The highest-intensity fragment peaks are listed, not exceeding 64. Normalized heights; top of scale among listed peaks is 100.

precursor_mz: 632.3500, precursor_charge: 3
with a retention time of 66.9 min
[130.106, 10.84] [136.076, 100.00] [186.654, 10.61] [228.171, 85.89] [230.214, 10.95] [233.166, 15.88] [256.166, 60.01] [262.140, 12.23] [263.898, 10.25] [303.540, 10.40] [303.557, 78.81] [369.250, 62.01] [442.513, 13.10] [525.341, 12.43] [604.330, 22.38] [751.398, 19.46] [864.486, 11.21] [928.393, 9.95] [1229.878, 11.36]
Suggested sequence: [+57.0215]-VVLVGAQSGYLFIQTDK - about even, 40% / something unlisted - about even, 60%
Interpreted peaks: 136.076 -> immonium Y, 228.171 -> a2, 369.250 -> b3, 256.166 -> b2, 604.330 -> y5, 751.398 -> y6, 525.341 -> b5, 262.140 -> y2, 864.486 -> y7

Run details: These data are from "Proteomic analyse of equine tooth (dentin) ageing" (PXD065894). The sample analysed here came from Equus caballus. Sample details: material: dentin. The digest was prepared with trypsin. The instrument was Q Exactive HF.